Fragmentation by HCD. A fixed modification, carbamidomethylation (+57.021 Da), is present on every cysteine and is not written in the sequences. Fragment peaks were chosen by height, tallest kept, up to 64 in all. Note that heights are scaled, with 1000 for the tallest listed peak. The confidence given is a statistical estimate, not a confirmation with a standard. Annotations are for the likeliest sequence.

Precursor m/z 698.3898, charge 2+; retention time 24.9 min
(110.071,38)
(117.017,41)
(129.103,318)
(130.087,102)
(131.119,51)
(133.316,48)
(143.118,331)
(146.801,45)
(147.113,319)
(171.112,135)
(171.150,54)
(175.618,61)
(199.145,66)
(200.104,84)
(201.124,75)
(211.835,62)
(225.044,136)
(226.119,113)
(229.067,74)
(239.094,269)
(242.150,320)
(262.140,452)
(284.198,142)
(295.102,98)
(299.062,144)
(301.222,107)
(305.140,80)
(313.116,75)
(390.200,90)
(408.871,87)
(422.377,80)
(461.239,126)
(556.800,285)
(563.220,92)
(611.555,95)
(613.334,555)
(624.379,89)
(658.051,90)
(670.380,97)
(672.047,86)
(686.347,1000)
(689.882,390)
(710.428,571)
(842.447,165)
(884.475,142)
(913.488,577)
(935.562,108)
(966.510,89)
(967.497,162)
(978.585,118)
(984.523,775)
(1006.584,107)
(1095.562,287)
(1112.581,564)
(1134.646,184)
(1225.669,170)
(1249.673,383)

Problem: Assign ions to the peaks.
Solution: 147.11 is y1+ +K, 262.14 is y2+ +D, 390.20 is y3+ +Q, 461.24 is y4+ +A, 686.35 is y6+ +PQ, 842.45 is y7+ +R, 913.49 is y8+ +A, 984.52 is y9+ +A, 1112.58 is y10+ +Q, 556.80 is y10++, 1225.67 is y11+ +L, 613.33 is y11++, 171.11 is b2+ +GL, 284.20 is b3+ +L, 710.43 is b7+, 1006.58 is b10+ +PQA, 1134.65 is b11+ +Q, 1249.67 is b12+ +D, 129.10 is y1-H2O+, 130.09 is y1-NH3+, 966.51 is y9-H2O+, 967.50 is y9-NH3+, 1095.56 is y10-NH3+, 143.12 is a2+, 978.59 is a10+, 689.88 is p-NH3++, 200.10 is internal QA, 226.12 is internal PQ, 242.15 is internal LQ

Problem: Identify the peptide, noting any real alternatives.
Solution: GLLQAARPQAQDK
Confidence: 99%
Also possible: n/a

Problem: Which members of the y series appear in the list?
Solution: y1, y2, y3, y4, y6, y7, y8, y9, y10 and y11.